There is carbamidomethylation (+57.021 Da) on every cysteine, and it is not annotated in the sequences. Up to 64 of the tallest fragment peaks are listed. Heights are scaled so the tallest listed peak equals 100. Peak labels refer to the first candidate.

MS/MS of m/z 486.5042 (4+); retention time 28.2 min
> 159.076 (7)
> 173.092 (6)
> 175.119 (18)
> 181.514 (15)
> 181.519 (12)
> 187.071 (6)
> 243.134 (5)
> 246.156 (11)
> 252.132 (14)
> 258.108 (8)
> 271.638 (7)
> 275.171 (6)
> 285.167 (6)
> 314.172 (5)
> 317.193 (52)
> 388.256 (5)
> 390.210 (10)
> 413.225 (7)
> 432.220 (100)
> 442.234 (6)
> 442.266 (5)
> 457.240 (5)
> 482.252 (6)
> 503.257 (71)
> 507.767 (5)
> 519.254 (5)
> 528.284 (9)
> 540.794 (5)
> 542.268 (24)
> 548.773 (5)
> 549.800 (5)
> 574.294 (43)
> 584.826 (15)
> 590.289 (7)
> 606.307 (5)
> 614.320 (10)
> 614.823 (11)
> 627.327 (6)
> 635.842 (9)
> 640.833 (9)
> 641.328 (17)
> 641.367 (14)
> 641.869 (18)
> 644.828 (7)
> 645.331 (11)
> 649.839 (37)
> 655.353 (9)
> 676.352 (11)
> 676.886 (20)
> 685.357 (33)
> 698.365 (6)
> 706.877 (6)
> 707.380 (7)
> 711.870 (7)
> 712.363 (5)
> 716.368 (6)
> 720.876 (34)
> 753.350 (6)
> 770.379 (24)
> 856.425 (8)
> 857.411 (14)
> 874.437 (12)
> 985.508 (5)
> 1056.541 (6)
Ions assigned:
ion	m/z
y1	175.12
y2	246.16
y3	317.19
y4	432.22
y5	503.26
y5^2+	252.13
y6	574.29
y7	645.33
y8	716.37
y13^2+	644.83
b2	285.17
b3	413.23
b4	542.27
b4^2+	271.64
b5	655.35
b6	770.38
b7	857.41
b8	985.51
b9^2+	549.80
b10^2+	614.32
b11^2+	649.84
b12^2+	685.36
b12^3+	457.24
b13^2+	720.88
y7-H2O	627.33
b6-NH3	753.35
b9-H2O^2+	540.79
b11-H2O^2+	640.83
b11-NH3^2+	641.33
b12-H2O^2+	676.35
b13-H2O^2+	711.87
b13-NH3^2+	712.36
p-NH3^4+	482.25
internal AD-CO	159.08
internal AD	187.07
internal EL	243.13
internal QE	258.11
internal LEA	314.17
internal KLEA	442.27
b10^2+ iso1	614.82
Assignment: QRQELDSKLEAAAADAAR (near certain)
Elemental formula: C79H135N27O30
Precursor error: +0.5 ppm
Share of listed intensity explained: 76%
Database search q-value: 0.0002
Order not fixed by the main ion series: Q1-R2

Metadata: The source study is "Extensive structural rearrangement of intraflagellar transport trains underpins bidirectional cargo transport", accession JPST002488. Sampled organism(s): Chlamydomonas reinhardtii. Sample conditions: strain: CC-4422 (dhc1b-3, mt+); genotype: dhc1b-3 temperature-sensitive dynein-2 heavy chain mutant; material: cilia; treatment: 34 °C for 10 hours, in situ DSSO cross-linking; medium: Tris-acetate-phosphate (TAP); extract: DSSO cross-linked peptides, size exclusion chromatography fraction; fraction: SEC C4. Digestion protease: trypsin. Acquisition was done on Orbitrap Eclipse.